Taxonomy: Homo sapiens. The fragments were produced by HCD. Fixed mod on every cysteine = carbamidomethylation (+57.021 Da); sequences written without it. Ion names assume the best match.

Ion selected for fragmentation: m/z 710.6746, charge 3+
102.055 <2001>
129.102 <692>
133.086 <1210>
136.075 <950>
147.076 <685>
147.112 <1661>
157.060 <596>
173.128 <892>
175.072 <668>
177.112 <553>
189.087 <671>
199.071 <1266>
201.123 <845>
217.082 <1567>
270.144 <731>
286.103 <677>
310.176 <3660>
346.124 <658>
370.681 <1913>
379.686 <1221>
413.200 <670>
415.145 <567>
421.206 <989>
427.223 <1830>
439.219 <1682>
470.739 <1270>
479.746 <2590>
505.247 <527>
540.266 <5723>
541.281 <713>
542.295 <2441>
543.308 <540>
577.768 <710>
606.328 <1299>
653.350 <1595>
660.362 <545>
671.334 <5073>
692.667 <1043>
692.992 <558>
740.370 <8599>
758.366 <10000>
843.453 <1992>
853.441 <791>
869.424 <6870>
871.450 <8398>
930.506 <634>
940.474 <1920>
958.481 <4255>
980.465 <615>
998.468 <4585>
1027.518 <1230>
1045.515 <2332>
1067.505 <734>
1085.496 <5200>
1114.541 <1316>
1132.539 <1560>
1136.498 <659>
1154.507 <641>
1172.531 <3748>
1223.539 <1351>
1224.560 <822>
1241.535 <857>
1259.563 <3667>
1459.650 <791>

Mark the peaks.
147.11 is y1 +K, 310.18 is y2 +Y, 439.22 is y3 +E, 540.27 is y4 +T, 653.35 is y5 +I, 869.42 is y7 +ES, 998.47 is y8 +E, 1085.50 is y9 +S, 1172.53 is y10 +S, 1259.56 is y11 +S, 542.30 is b4, 671.33 is b5 +E, 758.37 is b6 +S, 379.69 is b6^2, 871.45 is b7 +L, 958.48 is b8 +S, 479.75 is b8^2, 1045.52 is b9 +S, 1132.54 is b10 +S, 129.10 is y1-H2O, 147.08 is y2-NH3^2, 421.21 is y3-H2O, 980.47 is y8-H2O, 577.77 is y10-H2O^2, 370.68 is b6-H2O^2, 853.44 is b7-H2O, 427.22 is b7-H2O^2, 940.47 is b8-H2O, 470.74 is b8-H2O^2, 1114.54 is b10-H2O, 1459.65 is b13-H2O, 843.45 is a7, 157.06 is int(SS-H2O), 173.13 is int(SL-CO), 175.07 is int(SS), 189.09 is int(ES-CO), 199.07 is int(ES-H2O), 201.12 is int(SL), 217.08 is int(ES), 346.12 is int(SEE), 102.06 is immonium E, 136.08 is immonium Y

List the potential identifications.
(ac)-RETIESLSSSEESITEYK [0.99]

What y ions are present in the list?
y1, y2, y3, y4, y5, y7, y8, y9, y10 and y11.

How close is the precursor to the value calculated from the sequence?
From the calculated m/z, 710.6743, an error of +0.4 ppm follows.

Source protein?
Beta-casein (CSN2, P05814), residues 16 to 33.